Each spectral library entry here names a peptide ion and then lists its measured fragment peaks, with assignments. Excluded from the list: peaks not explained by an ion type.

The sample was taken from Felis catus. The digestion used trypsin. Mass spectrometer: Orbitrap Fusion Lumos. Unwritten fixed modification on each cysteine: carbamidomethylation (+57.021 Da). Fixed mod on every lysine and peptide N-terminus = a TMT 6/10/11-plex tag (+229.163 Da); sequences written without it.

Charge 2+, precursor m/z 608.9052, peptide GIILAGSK
```text
400.276  100 b2
591.366  97 y4
230.170  97 whole tag
513.360  91 b3
704.449  89 y5
626.444  80 b4
817.534  75 y6
520.329  71 y3
372.280  48 a2
697.481  47 b5
287.191  46 b1
376.275  25 y1
485.365  20 a3
930.617  20 y7
754.500  19 b6
599.900  19 p-H2O²⁺
463.308  17 y2
841.534  15 b7
259.197  8 a1
```
Assignment confidence: 99%

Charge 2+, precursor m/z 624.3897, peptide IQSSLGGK
```text
230.170  100 whole tag
905.524  68 y7
777.465  58 y6
343.254  57 b1
315.259  52 a1
490.318  41 y3
471.312  40 b2
645.376  32 b4
603.402  30 y4
690.434  28 y5
758.460  20 b5
615.383  19 p-H2O²⁺
558.344  17 b3
376.276  15 y1
815.483  14 b6
888.502  11 y7-NH3
433.296  11 y2
872.500  10 b7
530.352  10 a3
887.513  9 y7-H2O
443.317  8 a2
617.379  7 a4
730.465  7 a5
```
Assignment confidence: 99%

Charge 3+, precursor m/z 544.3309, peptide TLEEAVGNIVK
```text
475.344  100 y2
773.423  98 b5
376.276  65 y1
702.386  55 b4
1043.555  28 b8
929.512  23 b7
759.491  19 y5
872.491  19 b6
230.170  18 whole tag
573.345  16 b3
588.427  13 y3
742.466  11 y5-NH3
745.430  10 a5
444.302  9 b2
755.416  8 b5-H2O
702.470  8 y4
172.072  7 int. GN
200.139  7 int. NI-CO
1015.559  5 a8
674.392  4 a4
285.156  3 int. GNI
685.443  3 y4-NH3
684.371  3 b4-H2O
102.055  3 imm(E)
228.134  3 int. NI
```
Assignment confidence: 99%

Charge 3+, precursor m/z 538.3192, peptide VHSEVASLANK
```text
110.071  100 imm(H)
230.170  30 whole tag
341.690  21 b4²⁺
561.355  18 y3
376.276  11 y1
490.319  11 y2
461.253  10 b7-H2O²⁺
391.224  8 b5²⁺
332.685  8 b4-H2O²⁺
682.372  8 b4
761.472  7 y5
426.742  5 b6²⁺
466.297  5 b2
921.491  4 b7-H2O
277.168  4 b3²⁺
674.438  4 y4
781.440  4 b5
268.163  3 b3-H2O²⁺
```
Assignment confidence: 99%

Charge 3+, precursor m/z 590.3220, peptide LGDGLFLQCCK
```text
685.408  100 b5
832.476  96 b6
376.275  75 y1
696.337  69 y3
120.080  56 imm(F)
536.306  52 y2
572.324  38 b4
657.413  33 a5
807.369  30 y4-NH3
824.394  27 y4
230.170  26 whole tag
804.481  22 a6
515.302  20 b3
945.560  17 b7
937.475  8 y5
348.672  8 y3²⁺
242.149  7 int. LQ
233.164  6 int. LF-CO
133.043  6 imm(C(cam))
1073.615  5 b8
101.071  5 imm(Q)
268.657  3 y2²⁺
343.255  3 b1
806.380  3 y4-H2O
315.258  3 a1
261.159  2 int. LF
412.703  2 y4²⁺
289.096  2 int. QC
```
Assignment confidence: 99%

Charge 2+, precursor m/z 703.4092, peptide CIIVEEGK
```text
230.170  100 whole tag
616.370  43 b3
390.201  42 b1
790.449  42 y5
376.276  41 y1
903.536  38 y6
433.298  28 y2
562.340  28 y3
503.288  27 b2
1016.611  20 y7
691.385  19 y4
715.435  16 b4
```
Assignment confidence: 99%